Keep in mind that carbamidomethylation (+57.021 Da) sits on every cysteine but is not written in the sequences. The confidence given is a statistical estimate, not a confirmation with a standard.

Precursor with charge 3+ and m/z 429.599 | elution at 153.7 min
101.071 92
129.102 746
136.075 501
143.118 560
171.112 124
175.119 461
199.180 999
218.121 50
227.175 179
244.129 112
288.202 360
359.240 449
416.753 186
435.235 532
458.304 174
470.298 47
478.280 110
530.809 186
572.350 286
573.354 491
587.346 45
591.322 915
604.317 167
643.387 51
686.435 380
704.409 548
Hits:
1. LLLDKLGVPYR (prob. 99%)
Modified residues: none | Share of listed intensity explained: 62% | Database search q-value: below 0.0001 | Protein: Signal transduction protein (PP_5311, Q88C72) | Residues: 19-29 | Protein's organism: Pseudomonas putida
Fragment ions: y1 175.12; y3 435.24; y3 2+ 218.12; y5 591.32; y6 704.41; y7 2+ 416.75; y9 2+ 530.81; y10 2+ 587.35; b2 227.18; a2 199.18; int LG-CO 143.12; int LG 171.11; int DK 244.13; int LLDK 470.30; imm(Y) 136.08

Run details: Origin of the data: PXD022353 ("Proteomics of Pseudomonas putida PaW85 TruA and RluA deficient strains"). The sample was prepared from Pseudomonas putida KT2440. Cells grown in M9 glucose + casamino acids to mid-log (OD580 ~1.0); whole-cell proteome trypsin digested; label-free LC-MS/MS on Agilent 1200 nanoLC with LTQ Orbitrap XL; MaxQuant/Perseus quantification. Experimental condition: strain: PaW85 (KT2440 isogenic); material: whole cells; genotype: rluA deletion; medium: M9 glucose + casamino acids; time: mid-log phase. Proteins were digested with trypsin. Measured on LTQ Orbitrap XL.